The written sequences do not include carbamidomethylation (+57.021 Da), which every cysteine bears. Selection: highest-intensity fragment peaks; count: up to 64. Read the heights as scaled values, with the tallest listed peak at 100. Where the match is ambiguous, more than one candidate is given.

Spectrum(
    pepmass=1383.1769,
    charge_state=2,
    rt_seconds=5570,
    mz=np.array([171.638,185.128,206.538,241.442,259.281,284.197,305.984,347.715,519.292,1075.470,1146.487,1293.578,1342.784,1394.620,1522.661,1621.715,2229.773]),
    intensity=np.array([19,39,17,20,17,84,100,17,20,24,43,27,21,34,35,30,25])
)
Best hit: LAVIGSGTMGSGIVQTFASCGHDVCLK 0.90
Formula: C117H193N33O38S3
Monoisotopic mass: 2764.3346 Da
Mass error: +1.7 ppm
Bonds covered: 9 of 26
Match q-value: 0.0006
From protein: 3-hydroxybutyryl-CoA dehydrogenase (hbd, P45364)
Protein's organism: Clostridioides difficile
Explained peaks: 519.292 is y4 | 1075.470 is y9 | 1146.487 is y10 | 1293.578 is y11 | 1394.620 is y12 | 1522.661 is y13 | 1621.715 is y14 | 185.128 is b2 | 284.197 is b3

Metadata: The sample was prepared from Clostridioides difficile 630. The sample: strain: 630; material: spores; extract: total spore proteins, urea 8 M. Digestion: trypsin. Acquired on Q Exactive HF with HCD.